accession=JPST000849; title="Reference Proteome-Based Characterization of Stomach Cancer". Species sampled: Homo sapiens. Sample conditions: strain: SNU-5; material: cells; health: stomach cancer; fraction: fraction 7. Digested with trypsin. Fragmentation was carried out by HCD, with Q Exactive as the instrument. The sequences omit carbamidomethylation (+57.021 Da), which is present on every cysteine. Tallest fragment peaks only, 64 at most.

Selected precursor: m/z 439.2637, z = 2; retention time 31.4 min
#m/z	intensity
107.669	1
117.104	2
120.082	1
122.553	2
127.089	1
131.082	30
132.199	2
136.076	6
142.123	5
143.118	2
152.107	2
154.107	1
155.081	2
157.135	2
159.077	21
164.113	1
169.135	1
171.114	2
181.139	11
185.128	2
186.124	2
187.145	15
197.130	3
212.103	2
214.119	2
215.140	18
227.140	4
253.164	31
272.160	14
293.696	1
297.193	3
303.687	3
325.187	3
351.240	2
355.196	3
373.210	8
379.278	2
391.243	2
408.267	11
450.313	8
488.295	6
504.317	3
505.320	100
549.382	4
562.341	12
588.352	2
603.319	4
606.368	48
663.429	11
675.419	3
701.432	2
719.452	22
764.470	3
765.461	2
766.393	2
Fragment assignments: 181.139: y1+ +R[Label:13C(6)], 408.267: y4+ +GGL, 505.320: y5+ +P, 253.164: y5++, 606.368: y6+ +T, 303.687: y6++, 719.452: y7+ +I, 159.077: b2+ +SA, 272.160: b3+ +I, 373.210: b4+ +T, 164.113: y1-NH3+, 391.243: y4-NH3+, 488.295: y5-NH3+, 588.352: y6-H2O+, 355.196: b4-H2O+, 131.082: a2+, 143.118: GL-CO internal, 155.081: PG internal, 157.135: AI-CO internal, 171.114: GL internal, 185.128: AI internal, 187.145: IT-CO internal, 197.130: IT-H2O internal, 212.103: PGG internal, 215.140: IT internal, 325.187: PGGL internal
Possible identities:
* SAITPGGLR[Label:13C(6)] (99%)
Formula: C31[13C]6H66N12O12
Calculated mass: 876.5124 Da
Precursor mass error: +0.5 ppm
Bond coverage: 5 of 8
Source protein: Serine hydroxymethyltransferase, mitochondrial (SHMT2, P34897)
Neutral mass: 876.513 Da